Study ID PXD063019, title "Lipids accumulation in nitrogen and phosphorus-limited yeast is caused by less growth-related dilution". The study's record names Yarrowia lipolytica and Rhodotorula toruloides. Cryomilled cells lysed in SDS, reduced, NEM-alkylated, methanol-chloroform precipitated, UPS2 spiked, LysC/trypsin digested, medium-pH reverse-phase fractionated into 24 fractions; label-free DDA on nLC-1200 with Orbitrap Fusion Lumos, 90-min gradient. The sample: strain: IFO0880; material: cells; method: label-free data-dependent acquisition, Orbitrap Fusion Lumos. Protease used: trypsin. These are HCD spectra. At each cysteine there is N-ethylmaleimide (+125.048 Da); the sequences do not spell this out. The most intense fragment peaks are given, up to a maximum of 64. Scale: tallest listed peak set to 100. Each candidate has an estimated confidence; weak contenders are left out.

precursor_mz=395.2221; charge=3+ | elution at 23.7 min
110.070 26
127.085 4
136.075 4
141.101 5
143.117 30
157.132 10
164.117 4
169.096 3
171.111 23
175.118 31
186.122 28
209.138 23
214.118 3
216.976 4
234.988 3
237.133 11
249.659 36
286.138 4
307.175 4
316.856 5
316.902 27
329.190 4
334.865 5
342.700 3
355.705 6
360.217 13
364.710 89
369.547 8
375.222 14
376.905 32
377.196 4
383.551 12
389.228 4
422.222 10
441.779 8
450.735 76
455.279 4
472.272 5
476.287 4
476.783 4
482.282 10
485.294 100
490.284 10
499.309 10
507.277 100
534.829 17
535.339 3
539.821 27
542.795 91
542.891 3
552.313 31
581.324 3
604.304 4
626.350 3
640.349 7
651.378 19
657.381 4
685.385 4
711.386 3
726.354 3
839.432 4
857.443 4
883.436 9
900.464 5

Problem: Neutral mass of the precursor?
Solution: 1182.644 Da; that is (m/z − 1.00728) times 3.

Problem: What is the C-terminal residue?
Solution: That is arginine (R).

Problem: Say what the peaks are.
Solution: 175.118 y1+, 499.309 y4+, 657.381 y6+, 329.190 y6++, 364.710 y7++, 422.222 y8++, 900.464 y9+, 450.735 y9++, 507.277 y10++, 542.795 y11++, 171.111 b2+, 482.282 y4-NH3+, 640.349 y6-NH3+, 711.386 y7-NH3+, 355.705 y7-H2O++, 883.436 y9-NH3+, 143.117 a2+, 141.101 internal PA-CO, 169.096 internal PA, 286.138 internal IGD

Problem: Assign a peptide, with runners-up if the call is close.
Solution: VAIGDAGTPARR
How sure: 99%

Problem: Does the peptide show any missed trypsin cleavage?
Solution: No cut occurred after R11, so the count is 1.

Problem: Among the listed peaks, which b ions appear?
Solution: b2.